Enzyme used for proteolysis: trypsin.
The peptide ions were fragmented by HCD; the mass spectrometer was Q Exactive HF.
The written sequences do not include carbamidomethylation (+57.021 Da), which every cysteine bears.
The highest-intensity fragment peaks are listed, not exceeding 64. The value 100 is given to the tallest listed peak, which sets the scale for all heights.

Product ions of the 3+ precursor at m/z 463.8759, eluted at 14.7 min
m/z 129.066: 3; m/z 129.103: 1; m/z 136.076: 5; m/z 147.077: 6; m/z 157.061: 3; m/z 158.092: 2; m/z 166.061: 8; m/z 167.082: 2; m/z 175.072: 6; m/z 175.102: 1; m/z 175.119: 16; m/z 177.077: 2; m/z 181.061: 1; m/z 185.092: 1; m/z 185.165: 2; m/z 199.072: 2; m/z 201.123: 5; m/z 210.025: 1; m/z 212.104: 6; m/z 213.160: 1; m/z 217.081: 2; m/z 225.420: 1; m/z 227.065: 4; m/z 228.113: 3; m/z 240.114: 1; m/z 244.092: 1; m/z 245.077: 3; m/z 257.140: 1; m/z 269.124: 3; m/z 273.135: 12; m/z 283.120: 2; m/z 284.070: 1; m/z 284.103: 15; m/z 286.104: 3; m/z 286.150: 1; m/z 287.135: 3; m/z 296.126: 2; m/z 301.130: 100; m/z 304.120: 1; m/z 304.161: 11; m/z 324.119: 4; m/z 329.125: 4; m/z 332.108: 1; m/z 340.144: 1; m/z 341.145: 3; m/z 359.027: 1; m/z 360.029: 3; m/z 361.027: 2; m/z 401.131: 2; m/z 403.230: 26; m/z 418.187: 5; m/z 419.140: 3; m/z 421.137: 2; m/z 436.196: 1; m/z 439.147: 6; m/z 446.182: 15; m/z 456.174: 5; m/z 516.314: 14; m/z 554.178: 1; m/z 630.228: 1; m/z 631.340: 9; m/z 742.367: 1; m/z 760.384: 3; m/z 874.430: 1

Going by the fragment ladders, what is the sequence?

The precursor has m/z 463.8759 and charge 3+, which gives a neutral mass of 1388.606 Da.

y series read C-terminus first; origin at water plus a proton (19.018):
y1 175.119: +156.101 = R
y2 304.161: +129.042 = E
y3 403.230: +99.069 = V
y4 516.314: +113.084 = L/I
y5 631.340: +115.026 = D
y6 760.384: +129.044 = E
y7 874.430: +114.046 = N
From the last y ion to the intact peptide (MH+): 515.18 = an open gap

b series, N-terminal end first, starting from the mass of a proton (1.007):
b2 175.072: +174.065 = possibly S + S
b4 419.140: +244.068 = a gap that fits D + E (order open)

Across the two ladders, b 419.140 to the complement of y 874.430: 97.05 = P

What the steps support is <gap 174.065><gap 244.068>PNEDLVER; they leave the rest open. Each L may be isoleucine.

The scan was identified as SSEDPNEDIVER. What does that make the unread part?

SS weighs 174.064, for the gap of 174.065.
ED weighs 244.070, for the gap of 244.068.
Its calculated mass is 1388.606 Da, and the precursor gives 1388.606.

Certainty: 0.99
Peaks accounted for:
* 147.077 = a2
* 157.061 = b2-H2O
* 158.092 = y1-NH3
* 175.072 = b2
* 175.119 = y1
* 286.104 = b3-H2O
* 286.150 = y2-H2O
* 287.135 = y2-NH3
* 304.161 = y2
* 332.108 = int(SED)
* 341.145 = int(PNE)
* 401.131 = b4-H2O
* 403.230 = y3
* 419.140 = b4
* 456.174 = int(EDPN)
* 516.314 = y4
* 631.340 = y5
* 742.367 = y6-H2O
* 760.384 = y6
* 874.430 = y7